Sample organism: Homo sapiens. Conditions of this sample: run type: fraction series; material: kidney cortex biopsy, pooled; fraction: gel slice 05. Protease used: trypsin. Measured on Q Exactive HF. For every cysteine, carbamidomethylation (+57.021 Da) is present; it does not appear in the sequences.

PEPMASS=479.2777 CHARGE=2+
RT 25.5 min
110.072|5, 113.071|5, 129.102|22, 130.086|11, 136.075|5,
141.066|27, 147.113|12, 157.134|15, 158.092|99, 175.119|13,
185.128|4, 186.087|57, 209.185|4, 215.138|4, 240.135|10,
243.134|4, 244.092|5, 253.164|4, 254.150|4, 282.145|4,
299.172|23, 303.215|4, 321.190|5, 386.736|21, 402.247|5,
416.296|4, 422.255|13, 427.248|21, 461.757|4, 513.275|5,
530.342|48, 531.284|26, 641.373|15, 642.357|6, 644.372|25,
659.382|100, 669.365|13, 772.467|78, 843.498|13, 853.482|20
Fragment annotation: [(129.102, "y1-H2O"), (130.086, "y1-NH3"), (147.113, "y1"), (157.134, "int(AL-CO)"), (158.092, "a2"), (185.128, "int(AL)"), (186.087, "b2"), (215.138, "int(LE-CO)"), (243.134, "int(LE)"), (244.092, "int(EN)"), (282.145, "b3-NH3"), (299.172, "b3"), (303.215, "y2"), (321.190, "y5-H2O++"), (386.736, "y6++"), (416.296, "y3"), (422.255, "y7++"), (513.275, "int(ENIR)"), (530.342, "y4"), (641.373, "y5-H2O"), (642.357, "y5-NH3"), (659.382, "y5"), (772.467, "y6"), (843.498, "y7")]
Interpretation: NALENIRK (0.99)
Modified residues: none; Chemical formula: C40H72N14O13; Calculated monoisotopic mass: 956.5403 Da; Mass error: +0.5 ppm; Backbone bonds with an ion: 7 of 7; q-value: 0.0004; Protein: Lambda-crystallin homolog (CRYL1, Q9Y2S2); Location: 44-51; Neutral mass: 956.541 Da; Order not shown by the fragments: none